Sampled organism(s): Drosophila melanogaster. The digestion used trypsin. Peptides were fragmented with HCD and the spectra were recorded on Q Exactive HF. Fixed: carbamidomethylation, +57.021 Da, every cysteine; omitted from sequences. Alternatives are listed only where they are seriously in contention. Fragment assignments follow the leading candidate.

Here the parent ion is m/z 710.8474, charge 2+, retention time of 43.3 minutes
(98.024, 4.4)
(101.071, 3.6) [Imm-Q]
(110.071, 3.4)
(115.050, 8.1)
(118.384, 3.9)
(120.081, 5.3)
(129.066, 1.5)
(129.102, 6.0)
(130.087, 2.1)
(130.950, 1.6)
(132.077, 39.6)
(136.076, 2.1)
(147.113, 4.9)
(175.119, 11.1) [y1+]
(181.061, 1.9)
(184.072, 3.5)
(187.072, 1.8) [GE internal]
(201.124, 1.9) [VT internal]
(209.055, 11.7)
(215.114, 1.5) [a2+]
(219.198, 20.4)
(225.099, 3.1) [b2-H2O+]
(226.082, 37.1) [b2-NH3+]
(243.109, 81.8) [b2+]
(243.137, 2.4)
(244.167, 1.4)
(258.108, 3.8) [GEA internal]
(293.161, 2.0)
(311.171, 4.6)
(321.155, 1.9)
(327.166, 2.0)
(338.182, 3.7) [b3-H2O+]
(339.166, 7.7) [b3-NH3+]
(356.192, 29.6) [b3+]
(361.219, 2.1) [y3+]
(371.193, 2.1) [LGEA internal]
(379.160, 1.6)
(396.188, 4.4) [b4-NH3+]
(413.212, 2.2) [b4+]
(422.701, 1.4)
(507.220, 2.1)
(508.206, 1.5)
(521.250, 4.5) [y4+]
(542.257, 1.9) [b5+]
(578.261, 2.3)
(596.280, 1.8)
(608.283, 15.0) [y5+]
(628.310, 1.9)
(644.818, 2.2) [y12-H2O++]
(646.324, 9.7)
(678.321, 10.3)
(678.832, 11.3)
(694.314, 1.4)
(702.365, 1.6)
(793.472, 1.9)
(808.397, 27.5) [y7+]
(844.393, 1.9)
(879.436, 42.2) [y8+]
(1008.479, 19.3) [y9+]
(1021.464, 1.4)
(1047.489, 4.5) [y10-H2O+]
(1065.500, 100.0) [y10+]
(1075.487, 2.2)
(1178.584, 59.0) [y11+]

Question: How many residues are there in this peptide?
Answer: Residues: 13.

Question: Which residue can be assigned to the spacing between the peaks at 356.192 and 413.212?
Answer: The gap amounts to 57.020; the matching residue is glycine (G) at residue mass 57.021.

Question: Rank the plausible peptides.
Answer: NQLGEAVTSCSVR
Match probability: 99%

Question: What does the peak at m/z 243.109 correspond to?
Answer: For m/z 243.109, the assignment is b2+: the first 2 residues (NQ), charge 1+.

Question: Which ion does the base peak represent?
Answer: The signal at m/z 1065.500 is annotated y10+: the last 10 residues (GEAVTSCSVR), charge 1+.